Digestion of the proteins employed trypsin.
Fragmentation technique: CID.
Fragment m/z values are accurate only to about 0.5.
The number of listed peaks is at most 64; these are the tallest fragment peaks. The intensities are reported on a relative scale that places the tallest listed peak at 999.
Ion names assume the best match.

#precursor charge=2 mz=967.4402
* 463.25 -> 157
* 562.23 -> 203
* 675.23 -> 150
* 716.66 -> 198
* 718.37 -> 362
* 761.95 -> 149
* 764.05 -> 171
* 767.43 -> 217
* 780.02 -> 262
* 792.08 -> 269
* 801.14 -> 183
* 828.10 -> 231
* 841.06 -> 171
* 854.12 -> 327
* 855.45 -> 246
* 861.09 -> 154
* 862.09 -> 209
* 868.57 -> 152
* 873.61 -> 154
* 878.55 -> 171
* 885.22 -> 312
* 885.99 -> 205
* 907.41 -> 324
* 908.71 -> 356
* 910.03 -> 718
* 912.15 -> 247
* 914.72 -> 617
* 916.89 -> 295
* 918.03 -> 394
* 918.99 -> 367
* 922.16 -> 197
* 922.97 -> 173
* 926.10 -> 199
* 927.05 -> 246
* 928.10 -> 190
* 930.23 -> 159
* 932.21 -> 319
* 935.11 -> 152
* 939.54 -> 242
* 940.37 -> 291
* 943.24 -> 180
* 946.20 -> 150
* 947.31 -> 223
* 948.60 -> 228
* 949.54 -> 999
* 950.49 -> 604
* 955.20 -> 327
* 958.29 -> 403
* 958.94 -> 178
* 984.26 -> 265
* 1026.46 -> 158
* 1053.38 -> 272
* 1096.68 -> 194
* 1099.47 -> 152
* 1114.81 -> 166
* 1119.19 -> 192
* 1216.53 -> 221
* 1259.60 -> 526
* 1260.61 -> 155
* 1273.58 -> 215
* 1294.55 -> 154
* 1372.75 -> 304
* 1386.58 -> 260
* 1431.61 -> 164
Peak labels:
* 718.37 = y7
* 855.45 = y8
* 1099.47 = y10
* 1259.60 = y11
* 1372.75 = y12
* 801.14 = y14 2+
* 463.25 = b3
* 562.23 = b4
* 675.23 = b5
* 1216.53 = b9
* 1273.58 = b10
* 1386.58 = b11
* 958.29 = parent-H2O 2+
* 1260.61 = y11 isotope
Match: FWEVIC[Carbamidomethyl]DEHGIDQTGK [99%]
Theoretical neutral mass: 1932.8676 Da; Error: -0.9 ppm; Explained intensity: 21%; Bonds covered: 9 of 15; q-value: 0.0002; Neutral mass: 1932.866 Da; Order taken from the database: F1-W2, D7-E8, D12-K16